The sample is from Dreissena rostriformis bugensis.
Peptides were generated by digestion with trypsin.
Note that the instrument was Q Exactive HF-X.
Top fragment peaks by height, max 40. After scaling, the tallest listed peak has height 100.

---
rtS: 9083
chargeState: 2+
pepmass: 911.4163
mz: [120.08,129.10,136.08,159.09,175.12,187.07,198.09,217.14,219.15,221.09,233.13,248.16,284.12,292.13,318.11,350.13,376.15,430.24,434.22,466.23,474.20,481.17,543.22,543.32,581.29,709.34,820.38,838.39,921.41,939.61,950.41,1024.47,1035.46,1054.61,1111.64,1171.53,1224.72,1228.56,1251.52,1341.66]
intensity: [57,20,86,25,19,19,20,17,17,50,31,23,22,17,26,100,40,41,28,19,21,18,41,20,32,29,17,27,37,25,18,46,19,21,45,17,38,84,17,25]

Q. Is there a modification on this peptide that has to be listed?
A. No, none to report.

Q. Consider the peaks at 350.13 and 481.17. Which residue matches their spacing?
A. It works out to 131.04, which fits methionine (M) (residue mass 131.04).

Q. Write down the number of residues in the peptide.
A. Number of residues: 15.

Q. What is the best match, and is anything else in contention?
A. YGEMLGFWEQFGETK
Chance of being right: 90%

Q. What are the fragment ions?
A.
- Imm-F, 120.08
- y1-H2O, 129.10
- Imm-Y, 136.08
- Imm-W, 159.09
- internal-GE, 187.07
- b2, 221.09
- y2, 248.16
- internal-GEM, 318.11
- b3, 350.13
- y4, 434.22
- b4, 481.17
- y5, 581.29
- y6, 709.34
- y7-H2O, 820.38
- y7, 838.39
- y8, 1024.47
- y9, 1171.53
- y10, 1228.56
- y11, 1341.66